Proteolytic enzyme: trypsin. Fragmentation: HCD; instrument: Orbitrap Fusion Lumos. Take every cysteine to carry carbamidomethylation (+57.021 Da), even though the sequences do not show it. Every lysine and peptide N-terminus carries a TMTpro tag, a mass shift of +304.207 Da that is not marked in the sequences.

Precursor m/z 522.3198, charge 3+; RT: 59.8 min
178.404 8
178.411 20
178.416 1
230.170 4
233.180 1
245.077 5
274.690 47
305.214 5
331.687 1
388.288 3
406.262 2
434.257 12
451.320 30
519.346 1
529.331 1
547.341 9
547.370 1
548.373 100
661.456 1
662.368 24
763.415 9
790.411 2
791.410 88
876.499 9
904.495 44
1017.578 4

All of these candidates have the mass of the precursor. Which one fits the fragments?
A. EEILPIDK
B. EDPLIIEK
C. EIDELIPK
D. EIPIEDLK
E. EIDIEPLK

Select C (EIDELIPK). For the b and y ions, the match counts are 2 for A, 2 for B, 10 for C, 3 for D and 6 for E.

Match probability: 0.99
Fragment annotation: y(1)+ = 451.320; y(2)+ = 548.373; y(2)++ = 274.690; y(3)+ = 661.456; b(1)+ = 434.257; b(2)+ = 547.341; b(3)+ = 662.368; b(4)+ = 791.410; b(5)+ = 904.495; b(6)+ = 1017.578; b(2)-H2O+ = 529.331; a(1)+ = 406.262; a(2)+ = 519.346; a(4)+ = 763.415; a(5)+ = 876.499; internal DE = 245.077; cleaved tag = 305.214